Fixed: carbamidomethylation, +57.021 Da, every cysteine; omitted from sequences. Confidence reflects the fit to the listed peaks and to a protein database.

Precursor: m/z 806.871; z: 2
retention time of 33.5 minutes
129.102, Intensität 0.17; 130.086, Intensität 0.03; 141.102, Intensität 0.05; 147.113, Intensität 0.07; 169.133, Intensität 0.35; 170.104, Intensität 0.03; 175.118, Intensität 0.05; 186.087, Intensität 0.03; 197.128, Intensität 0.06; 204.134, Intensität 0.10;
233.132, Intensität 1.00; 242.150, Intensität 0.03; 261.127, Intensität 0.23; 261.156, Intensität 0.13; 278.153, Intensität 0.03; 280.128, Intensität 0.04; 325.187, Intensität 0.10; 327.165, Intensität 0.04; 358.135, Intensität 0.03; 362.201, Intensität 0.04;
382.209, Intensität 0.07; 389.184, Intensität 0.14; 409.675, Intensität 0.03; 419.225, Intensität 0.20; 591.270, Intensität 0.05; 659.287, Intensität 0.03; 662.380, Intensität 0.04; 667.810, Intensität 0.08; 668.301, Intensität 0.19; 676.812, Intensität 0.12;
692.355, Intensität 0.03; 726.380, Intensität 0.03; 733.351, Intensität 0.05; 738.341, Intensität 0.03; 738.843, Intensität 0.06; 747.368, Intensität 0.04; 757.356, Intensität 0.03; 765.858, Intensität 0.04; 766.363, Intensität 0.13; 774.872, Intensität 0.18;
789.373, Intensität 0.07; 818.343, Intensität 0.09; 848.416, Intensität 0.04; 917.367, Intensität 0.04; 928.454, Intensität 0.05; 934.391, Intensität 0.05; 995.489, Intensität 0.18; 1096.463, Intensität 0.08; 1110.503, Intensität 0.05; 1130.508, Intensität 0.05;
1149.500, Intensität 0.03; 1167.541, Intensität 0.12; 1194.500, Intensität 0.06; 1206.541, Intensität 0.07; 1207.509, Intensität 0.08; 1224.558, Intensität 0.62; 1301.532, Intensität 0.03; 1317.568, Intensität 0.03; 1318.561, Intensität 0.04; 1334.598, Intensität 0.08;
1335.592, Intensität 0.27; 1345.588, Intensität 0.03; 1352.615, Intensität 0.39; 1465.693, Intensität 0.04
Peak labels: y1 147.11; y2 204.13; y3 261.16; y4 362.20; y5 419.23; y7 591.27; y8 747.37; y9 848.42; y10 995.49; y11 1110.50; y12 1167.54; y13 1224.56; y15 1465.69; y15^2+ 733.35; b2 261.13; b3 389.18; b11 1194.50; b13 1352.62; b13^2+ 676.81; y1-H2O 129.10; y1-NH3 130.09; y13-H2O 1206.54; y14-NH3 1335.59; y14-H2O^2+ 667.81; y14-NH3^2+ 668.30; b2-CH4SO 197.13; b3-CH4SO 325.19; b4-CH4SO 382.21; b13-H2O 1334.60; a2 233.13; parent-CH4SO^2+ 774.87; internal QG 186.09; internal IQ 242.15; internal QGGD 358.14
Ranking:
- M[Oxidation]IQGGDFTRGDGTGGK	very strong, 99%
Explained intensity: 75%
Backbone bonds with an ion: 14 of 15
Protein match: Peptidyl-prolyl cis-trans isomerase B (PPIB, P23284)
Organism: Homo sapiens
Measured neutral mass: 1611.727 Da

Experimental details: Taxonomy: Homo sapiens. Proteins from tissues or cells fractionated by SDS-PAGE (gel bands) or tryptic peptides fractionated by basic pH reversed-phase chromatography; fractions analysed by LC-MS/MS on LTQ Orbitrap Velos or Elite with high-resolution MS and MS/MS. Sample details: clinical group: histologically normal; time: adult; material: gallbladder; extract: basic reversed-phase peptide fractionation; method: basic reversed-phase fractionation, LTQ Orbitrap Elite; fraction: 06. Fragmentation | HCD.